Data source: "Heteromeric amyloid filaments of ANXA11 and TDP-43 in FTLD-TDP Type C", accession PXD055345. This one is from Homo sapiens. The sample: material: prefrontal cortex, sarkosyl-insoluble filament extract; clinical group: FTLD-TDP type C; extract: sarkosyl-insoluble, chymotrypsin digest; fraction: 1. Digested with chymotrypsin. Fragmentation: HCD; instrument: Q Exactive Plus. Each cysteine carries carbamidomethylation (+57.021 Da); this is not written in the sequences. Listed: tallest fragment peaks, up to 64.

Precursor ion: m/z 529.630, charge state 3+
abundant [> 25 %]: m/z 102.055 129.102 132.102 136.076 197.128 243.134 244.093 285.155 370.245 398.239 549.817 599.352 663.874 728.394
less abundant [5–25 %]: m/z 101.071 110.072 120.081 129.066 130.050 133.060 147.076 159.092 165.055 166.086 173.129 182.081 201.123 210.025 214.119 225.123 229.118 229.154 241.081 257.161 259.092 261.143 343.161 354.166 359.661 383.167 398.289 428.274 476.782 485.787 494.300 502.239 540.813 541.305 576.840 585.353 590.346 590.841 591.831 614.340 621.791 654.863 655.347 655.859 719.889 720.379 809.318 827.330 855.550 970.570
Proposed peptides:
- RKIKETVDQVEEL	confident
PTMs: none
Calculated monoisotopic mass: 1585.8675 Da
Share of listed intensity explained: 54%
From protein: Cytoplasmic dynein 1 heavy chain 1 (DYNC1H1, Q14204)
Position in protein: 3206-3218
Precursor neutral mass: 1585.868 Da
Fragment annotation: imm. Q = 101.07, imm. E = 102.06, y1 = 132.10, int TV-28 = 173.13, int TV = 201.12, int VE = 229.12, int EE-18 = 241.08, y2-18 = 243.13, int DQ = 244.09, int EE = 259.09, y2 = 261.14, int VDQ = 343.16, b3 = 398.29, b7^2 = 428.27, b8-18^2 = 476.78, b8^2 = 485.79, b9-18^2 = 540.81, b9-17^2 = 541.31, b9^2 = 549.82, b10-18^2 = 590.35, b10-17^2 = 590.84, b10^2 = 599.35, b11-18^2 = 654.86, b11^2 = 663.87, b12^2 = 728.39, b8 = 970.57